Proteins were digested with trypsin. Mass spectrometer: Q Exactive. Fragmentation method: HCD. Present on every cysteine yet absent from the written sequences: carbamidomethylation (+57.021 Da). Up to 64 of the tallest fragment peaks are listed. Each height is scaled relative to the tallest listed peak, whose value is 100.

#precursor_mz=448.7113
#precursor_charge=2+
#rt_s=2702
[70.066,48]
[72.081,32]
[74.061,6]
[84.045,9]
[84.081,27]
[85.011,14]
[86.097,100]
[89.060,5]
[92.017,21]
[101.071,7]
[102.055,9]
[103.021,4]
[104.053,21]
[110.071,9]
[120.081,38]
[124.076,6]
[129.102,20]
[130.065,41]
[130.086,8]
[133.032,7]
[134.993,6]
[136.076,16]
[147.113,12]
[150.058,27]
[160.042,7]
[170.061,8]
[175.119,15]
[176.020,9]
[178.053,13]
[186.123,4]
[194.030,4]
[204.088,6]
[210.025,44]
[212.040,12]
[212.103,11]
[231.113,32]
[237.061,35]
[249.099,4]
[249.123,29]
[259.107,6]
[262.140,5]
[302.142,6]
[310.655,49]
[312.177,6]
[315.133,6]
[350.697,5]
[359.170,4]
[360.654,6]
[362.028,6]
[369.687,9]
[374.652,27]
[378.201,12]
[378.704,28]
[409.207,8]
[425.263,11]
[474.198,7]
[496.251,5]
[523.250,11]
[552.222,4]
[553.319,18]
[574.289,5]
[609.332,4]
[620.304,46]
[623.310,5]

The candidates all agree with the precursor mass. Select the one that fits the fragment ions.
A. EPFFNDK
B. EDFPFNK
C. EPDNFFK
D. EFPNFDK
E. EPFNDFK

Candidate D.

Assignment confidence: confident, 99%
Fragment annotation: [(70.066, "Imm-P"), (84.045, "Imm-E-H2O"), (84.081, "Imm-K-NH3"), (102.055, "a1"), (120.081, "Imm-F"), (129.102, "y1-H2O"), (130.086, "y1-NH3"), (147.113, "y1"), (249.123, "a2"), (259.107, "b2-H2O"), (262.140, "y2"), (302.142, "y5-NH3^2"), (310.655, "y5^2"), (359.170, "FPN internal"), (409.207, "y3"), (474.198, "PNFD internal"), (523.250, "y4"), (620.304, "y5")]